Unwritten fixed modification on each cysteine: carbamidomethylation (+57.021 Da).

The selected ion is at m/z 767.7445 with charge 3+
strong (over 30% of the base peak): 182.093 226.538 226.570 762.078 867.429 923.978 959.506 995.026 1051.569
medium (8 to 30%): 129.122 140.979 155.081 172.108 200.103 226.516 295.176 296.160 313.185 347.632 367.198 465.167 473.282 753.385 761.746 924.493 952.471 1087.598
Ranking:
  QALAALIDRDFICNQVLQGR (prob. 90%)
Modifications: only the fixed ones
Elemental formula: C99H165N31O30S
Monoisotopic mass: 2300.2059 Da
Explained intensity: 62%
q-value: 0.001
Source protein: ABC transporter substrate-binding protein (NA23_07355, A0AAI8CMD8)
Position in protein: 340-359
Stretches of unproven order: Q1-A2, I7-D8, R9-V16, L17-R20
Peak assignments: 172.108 (a2) | 182.093 (b2-H2O) | 200.103 (b2) | 295.176 (b3-H2O) | 296.160 (b3-NH3) | 313.185 (b3) | 367.198 (b4-NH3) | 473.282 (y4) | 753.385 (y12(2+)) | 761.746 (p-H2O(3+)) | 762.078 (p-NH3(3+)) | 867.429 (y14(2+)) | 923.978 (y15(2+)) | 959.506 (y16(2+)) | 995.026 (y17(2+)) | 1051.569 (y18(2+))

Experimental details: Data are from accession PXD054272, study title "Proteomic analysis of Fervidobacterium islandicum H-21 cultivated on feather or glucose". Sampled organism(s): Fervidobacterium islandicum. Digestion was done with trypsin. Instrument: Orbitrap Exploris 480.